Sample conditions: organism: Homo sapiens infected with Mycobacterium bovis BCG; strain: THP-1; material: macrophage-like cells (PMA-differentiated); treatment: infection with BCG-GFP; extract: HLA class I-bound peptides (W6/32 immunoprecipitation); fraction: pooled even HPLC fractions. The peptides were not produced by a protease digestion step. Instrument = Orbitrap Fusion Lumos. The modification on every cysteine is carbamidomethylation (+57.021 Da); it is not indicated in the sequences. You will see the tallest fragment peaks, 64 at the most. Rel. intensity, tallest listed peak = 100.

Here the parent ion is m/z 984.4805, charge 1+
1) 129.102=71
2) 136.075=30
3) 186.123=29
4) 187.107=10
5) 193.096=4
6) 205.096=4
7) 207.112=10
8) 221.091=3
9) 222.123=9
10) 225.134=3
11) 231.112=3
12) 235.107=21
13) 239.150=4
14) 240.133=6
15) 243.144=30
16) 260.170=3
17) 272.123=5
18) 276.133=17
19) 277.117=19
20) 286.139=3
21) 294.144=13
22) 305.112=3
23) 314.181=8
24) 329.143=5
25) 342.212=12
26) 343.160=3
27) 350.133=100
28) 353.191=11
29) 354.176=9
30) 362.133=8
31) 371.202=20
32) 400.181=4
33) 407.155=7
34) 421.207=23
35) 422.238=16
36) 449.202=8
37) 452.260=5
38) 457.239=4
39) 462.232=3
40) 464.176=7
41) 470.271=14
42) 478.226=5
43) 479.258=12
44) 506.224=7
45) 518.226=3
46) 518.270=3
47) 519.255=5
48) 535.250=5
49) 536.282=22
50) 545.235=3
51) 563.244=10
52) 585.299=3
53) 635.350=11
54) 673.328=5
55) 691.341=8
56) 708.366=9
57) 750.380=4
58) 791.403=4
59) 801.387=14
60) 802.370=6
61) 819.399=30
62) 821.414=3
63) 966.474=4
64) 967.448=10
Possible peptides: {"YADVGGKQF": 0.99}
Precursor error: +2.0 ppm; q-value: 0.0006; Source protein: Translocon-associated protein subunit delta (SSR4, P51571); Location: 67-75
Fragment ions: imm(Y) = 136.075 | int. GK = 186.123 | a2 = 207.112 | b2 = 235.107 | int. GGK = 243.144 | int. DVG = 272.123 | y2-H2O = 276.133 | int. ADV = 286.139 | y2 = 294.144 | int. GKQ = 314.181 | int. DVGG = 329.143 | int. VGGK = 342.212 | int. ADVG = 343.160 | b3 = 350.133 | int. GGKQ = 371.202 | a4 = 421.207 | y3 = 422.238 | b4 = 449.202 | y4-NH3 = 462.232 | a5 = 478.226 | y4 = 479.258 | b5 = 506.224 | y5-NH3 = 519.255 | a6 = 535.250 | y5 = 536.282 | b6-H2O = 545.235 | b6 = 563.244 | y6 = 635.350 | b7-H2O = 673.328 | b7 = 691.341 | y7 = 750.380 | a8 = 791.403 | b8-H2O = 801.387 | b8-NH3 = 802.370 | b8 = 819.399 | y8 = 821.414 | p-H2O = 966.474 | p-NH3 = 967.448